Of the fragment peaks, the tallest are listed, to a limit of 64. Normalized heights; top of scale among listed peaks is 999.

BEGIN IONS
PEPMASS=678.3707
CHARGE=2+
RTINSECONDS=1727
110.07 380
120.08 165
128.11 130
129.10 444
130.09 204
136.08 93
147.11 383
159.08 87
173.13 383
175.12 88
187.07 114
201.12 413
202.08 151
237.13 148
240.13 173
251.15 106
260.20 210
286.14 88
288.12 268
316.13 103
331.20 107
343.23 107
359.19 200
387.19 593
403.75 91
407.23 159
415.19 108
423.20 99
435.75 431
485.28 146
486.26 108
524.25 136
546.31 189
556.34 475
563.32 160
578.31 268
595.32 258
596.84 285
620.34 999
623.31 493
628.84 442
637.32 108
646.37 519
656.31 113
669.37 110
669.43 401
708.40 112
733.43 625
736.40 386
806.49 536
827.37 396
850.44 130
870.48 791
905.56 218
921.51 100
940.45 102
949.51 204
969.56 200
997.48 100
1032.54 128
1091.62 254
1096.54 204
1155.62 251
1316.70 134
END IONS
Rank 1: VTGEVHIGGVM(+15.99)LK
P(correct): 99%
PTMs: oxidation on M11 | Monoisotopic mass: 1354.7279 Da | Error: -0.8 ppm | Bond coverage: 11 of 12 | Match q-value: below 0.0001 | Protein match: Fermitin family homolog 2 (FERMT2, Q96AC1) | Taxon: Homo sapiens | Observed mass: 1354.727 Da | Stretches of unproven order: G3-E4
Annotated peaks:
110.07	imm. H
129.10	y1-H2O
130.09	y1-NH3
147.11	y1
159.08	internal-TG
173.13	a2
187.07	internal-GE
201.12	b2
237.13	internal-VH
240.13	b3-H2O
251.15	internal-HI
260.20	y2
286.14	internal-GEV
288.12	internal-TGE
343.23	y3-CH4SO
359.19	a4
387.19	b4
403.75	y8-CH4SO 2+
407.23	y3
423.20	internal-GEVH
435.75	y8 2+
485.28	y9 2+
486.26	b5
546.31	y11-CH4SO 2+
556.34	y6-CH4SO
563.32	y5
578.31	y11 2+
595.32	a6
596.84	y12-CH4SO 2+
620.34	y6
623.31	b6
628.84	y12 2+
646.37	precursor-CH4SO 2+
669.37	precursor-H2O 2+
669.43	y7-CH4SO
708.40	a7
733.43	y7
736.40	b7
806.49	y8-CH4SO
850.44	b9
870.48	y8
905.56	y9-CH4SO
921.51	a10
949.51	b10
969.56	y9
1032.54	b11-CH4SO
1091.62	y11-CH4SO
1096.54	b11
1155.62	y11

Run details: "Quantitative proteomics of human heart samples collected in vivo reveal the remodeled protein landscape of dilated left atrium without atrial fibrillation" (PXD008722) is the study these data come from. In terms of species, the sample is from Homo sapiens. Sample conditions: material: right atrium biopsy; clinical group: mitral valve regurgitation; fraction: 6. Proteolysis was carried out with trypsin. How were the spectra acquired? On Q Exactive, using HCD.